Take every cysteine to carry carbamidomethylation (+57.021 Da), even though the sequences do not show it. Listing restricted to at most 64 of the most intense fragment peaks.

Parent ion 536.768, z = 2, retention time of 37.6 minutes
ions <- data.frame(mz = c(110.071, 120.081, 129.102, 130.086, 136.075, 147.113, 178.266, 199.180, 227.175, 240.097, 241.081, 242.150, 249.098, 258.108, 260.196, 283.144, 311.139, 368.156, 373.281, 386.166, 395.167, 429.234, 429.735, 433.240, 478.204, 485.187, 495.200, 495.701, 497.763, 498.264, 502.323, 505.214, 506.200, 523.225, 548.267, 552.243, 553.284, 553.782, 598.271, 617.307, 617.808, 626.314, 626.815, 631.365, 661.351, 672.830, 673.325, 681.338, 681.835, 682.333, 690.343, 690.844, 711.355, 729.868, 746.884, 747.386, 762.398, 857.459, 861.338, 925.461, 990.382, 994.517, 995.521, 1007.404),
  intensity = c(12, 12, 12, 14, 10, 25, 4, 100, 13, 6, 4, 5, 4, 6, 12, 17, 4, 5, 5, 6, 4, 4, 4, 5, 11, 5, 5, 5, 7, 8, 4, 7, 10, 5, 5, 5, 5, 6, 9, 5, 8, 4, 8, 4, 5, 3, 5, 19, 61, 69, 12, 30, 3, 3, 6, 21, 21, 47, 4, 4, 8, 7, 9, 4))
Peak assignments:
120.081  immonium F
129.102  y1-H2O+
130.086  y1-NH3+
136.075  immonium Y
147.113  y1+
283.144  a2+
311.139  b2+
433.240  y4+
548.267  y5+
661.351  y6+
762.398  y7+
925.461  y8+
Peptide call: FYTIDTGQK
Estimated probability: 99%
Modified residues: none
Formula: C49H73N11O16
Calculated mass: 1071.5237 Da
Bonds covered: 6 of 8
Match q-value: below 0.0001
Stretches of unproven order: T6-Q8
Likely also present: LIQEQHPEEELIK, 3+, precursor 535.95. Ions: b2+ 227.175, y2+ 260.196, y3+ 373.281, y4+ 502.323, y5+ 631.365, y7+ 857.459, y8+ 994.517

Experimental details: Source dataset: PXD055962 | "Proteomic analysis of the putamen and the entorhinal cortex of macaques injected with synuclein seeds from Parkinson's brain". Recorded for this sample: organism: Papio (baboon). Digested with trypsin. Instrument and fragmentation method: Orbitrap Fusion Lumos, HCD.